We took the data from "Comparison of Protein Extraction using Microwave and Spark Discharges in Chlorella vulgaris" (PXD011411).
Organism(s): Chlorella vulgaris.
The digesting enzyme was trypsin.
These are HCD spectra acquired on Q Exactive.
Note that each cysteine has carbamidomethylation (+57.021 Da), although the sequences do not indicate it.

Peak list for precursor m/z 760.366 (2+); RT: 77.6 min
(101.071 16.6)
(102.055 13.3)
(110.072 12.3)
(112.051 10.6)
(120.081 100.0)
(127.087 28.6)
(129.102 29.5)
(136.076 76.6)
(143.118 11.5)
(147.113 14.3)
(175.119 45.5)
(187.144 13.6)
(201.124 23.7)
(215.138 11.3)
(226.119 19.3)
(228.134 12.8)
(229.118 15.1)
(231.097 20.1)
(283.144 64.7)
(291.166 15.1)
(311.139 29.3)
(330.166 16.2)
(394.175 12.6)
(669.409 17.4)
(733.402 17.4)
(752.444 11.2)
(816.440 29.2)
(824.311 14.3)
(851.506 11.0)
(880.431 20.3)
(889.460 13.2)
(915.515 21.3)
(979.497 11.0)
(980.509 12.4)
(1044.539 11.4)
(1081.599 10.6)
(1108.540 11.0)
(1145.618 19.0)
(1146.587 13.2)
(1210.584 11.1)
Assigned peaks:
ion	m/z
y1	175.119
y6	733.402
y7	880.431
y8	979.497
y9	1108.540
b2	311.139
y7-CH4SO	816.440
y9-CH4SO	1044.539
b3-H2O	394.175
a2	283.144
int. EV-CO	201.124
int. EV	229.118
int. TE	231.097
int. TEV	330.166
imm. Q	101.071
imm. E	102.055
imm. F	120.081
imm. Y	136.076
y8 13C	980.509
Match: FYTEVM[Oxidation]GM[Oxidation]QLIR
Reliability: 99%
Runners-up: none found
Elemental formula: C67H106N16O20S2; Organism: Chlorella vulgaris